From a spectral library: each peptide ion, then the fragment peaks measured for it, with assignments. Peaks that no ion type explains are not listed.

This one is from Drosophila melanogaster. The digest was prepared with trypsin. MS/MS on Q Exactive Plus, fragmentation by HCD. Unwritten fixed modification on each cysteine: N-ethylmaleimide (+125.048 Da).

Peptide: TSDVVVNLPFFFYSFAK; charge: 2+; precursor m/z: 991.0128
136.076|3 (immonium Y); 147.113|3 (y1); 171.077|3 (b2-H2O); 171.149|4 (internal-VV-CO); 187.108|8 (internal-DV-CO); 189.087|3 (b2); 199.144|6 (internal-VV); 201.124|5 (y2-NH3);
214.119|3 (internal-VN); 215.103|5 (internal-DV); 218.150|4 (y2); 245.129|3 (internal-PF); 286.103|18 (b3-H2O); 302.135|8 (internal-SDV); 304.114|52 (b3); 313.187|5 (internal-VVN);
314.171|6 (internal-DVV); 327.203|2 (internal-VNL); 365.219|4 (y3); 375.188|28 (a4); 385.172|8 (b4-H2O); 392.197|5 (internal-PFF); 401.203|7 (internal-SDVV); 403.183|51 (b4);
426.271|3 (internal-VVNL); 452.251|11 (y4); 474.256|12 (a5); 484.241|15 (b5-H2O); 502.251|35 (b5); 539.265|4 (internal-PFFF); 583.309|5 (b6-H2O); 601.320|8 (b6);
615.314|12 (y5); 698.336|6 (b7-NH3); 702.329|4 (internal-PFFFY); 715.363|4 (b7); 762.382|10 (y6); 789.360|3 (internal-PFFFYS); 810.438|4 (b8-H2O); 811.421|4 (b8-NH3);
828.446|12 (b8); 909.450|8 (y7); 1056.519|3 (y8); 1153.572|100 (y9); 1266.657|20 (y10); 1363.676|3 (y11-NH3); 1380.700|45 (y11); 1462.742|3 (y12-NH3);
1479.768|42 (y12); 1578.837|19 (y13)
Confidence: 99%